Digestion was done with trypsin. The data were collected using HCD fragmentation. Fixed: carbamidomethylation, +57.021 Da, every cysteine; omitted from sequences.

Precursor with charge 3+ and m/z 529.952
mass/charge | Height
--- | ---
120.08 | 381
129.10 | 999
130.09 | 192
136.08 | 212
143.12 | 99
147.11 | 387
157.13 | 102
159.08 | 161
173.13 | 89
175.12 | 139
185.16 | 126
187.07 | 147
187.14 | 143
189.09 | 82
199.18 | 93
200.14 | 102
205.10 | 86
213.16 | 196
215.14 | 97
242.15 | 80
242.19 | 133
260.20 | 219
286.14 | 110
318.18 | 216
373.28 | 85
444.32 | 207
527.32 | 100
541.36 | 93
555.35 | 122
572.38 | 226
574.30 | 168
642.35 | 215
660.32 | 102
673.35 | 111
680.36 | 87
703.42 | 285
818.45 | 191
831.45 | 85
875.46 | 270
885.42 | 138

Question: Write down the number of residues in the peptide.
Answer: The peptide has 15 residues.

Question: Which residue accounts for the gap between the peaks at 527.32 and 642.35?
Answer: Gap of 115.03 observed, consistent with residue mass 115.03 for aspartate (D).

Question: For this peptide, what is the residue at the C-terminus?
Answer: The residue is lysine (K).

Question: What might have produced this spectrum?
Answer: LKDAVDAGDMQAILK
Match confidence: 99%
Also possible: -

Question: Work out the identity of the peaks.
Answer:
129.10 y1-H2O
130.09 y1-NH3
147.11 y1
159.08 internal-DA-CO
187.07 internal-DA
187.14 y3 2+
242.19 b2
260.20 y2
286.14 internal-DAV
373.28 y3
444.32 y4
527.32 b5
555.35 y5-NH3
572.38 y5
642.35 b6
703.42 y6
818.45 y7
875.46 y8
885.42 b9

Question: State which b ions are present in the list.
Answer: b2, b5, b6 and b9.

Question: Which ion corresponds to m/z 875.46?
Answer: At m/z 875.46 the ion is y8, which denotes the last 8 residues (GDMQAILK), charge 1+.

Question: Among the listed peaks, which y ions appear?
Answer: y1, y2, y3, y4, y5, y6, y7 and y8.